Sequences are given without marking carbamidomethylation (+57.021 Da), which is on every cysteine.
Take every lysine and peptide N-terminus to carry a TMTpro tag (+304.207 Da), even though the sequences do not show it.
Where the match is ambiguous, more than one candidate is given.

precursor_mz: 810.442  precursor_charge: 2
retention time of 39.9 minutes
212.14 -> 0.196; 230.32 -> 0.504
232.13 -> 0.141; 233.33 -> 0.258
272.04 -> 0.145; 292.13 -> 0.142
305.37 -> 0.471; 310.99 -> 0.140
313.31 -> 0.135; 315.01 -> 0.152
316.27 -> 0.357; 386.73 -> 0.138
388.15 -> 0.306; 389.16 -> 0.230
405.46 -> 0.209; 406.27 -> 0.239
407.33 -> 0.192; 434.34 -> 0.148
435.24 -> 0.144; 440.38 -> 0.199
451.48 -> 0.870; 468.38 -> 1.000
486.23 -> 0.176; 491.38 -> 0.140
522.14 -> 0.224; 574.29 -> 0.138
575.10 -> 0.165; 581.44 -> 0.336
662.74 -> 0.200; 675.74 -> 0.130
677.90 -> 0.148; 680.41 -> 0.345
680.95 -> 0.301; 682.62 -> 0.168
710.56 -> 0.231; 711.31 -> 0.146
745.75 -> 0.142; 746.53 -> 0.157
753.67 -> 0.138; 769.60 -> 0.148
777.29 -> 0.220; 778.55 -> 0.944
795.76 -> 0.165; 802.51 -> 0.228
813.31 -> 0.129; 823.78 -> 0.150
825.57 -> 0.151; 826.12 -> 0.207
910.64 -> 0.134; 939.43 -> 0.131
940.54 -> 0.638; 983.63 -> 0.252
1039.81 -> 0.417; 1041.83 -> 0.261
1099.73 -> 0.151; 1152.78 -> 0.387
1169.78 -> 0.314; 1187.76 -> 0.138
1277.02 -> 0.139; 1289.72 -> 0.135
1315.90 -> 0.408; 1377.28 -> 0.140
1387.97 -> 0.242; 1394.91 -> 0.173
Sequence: YIEDDTQK (99%)
Modified residues: only the fixed ones; Explained intensity: 35%; Bonds covered: 7 of 7; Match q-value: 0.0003; From protein: Guanine nucleotide exchange factor C9orf72 homolog (C9orf72, Q6DFW0); Protein positions: 415-422; Species: Mus musculus; Order taken from the database: none
Ions assigned:
  440.38 a1+
  451.48 y1+
  468.38 b1+
  581.44 b2+
  680.41 y3+
  682.62 a3+
  710.56 b3+
  795.76 y4+
  825.57 b4+
  910.64 y5+
  940.54 b5+
  1039.81 y6+
  1041.83 b6+
  1152.78 y7+
  1169.78 b7+

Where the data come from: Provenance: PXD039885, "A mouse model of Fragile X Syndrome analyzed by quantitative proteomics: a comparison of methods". Organism: Mus musculus. The digest was prepared with trypsin. Spectra were acquired by HCD fragmentation; the instrument was Orbitrap Eclipse. Fragment m/z values are accurate only to about 0.5.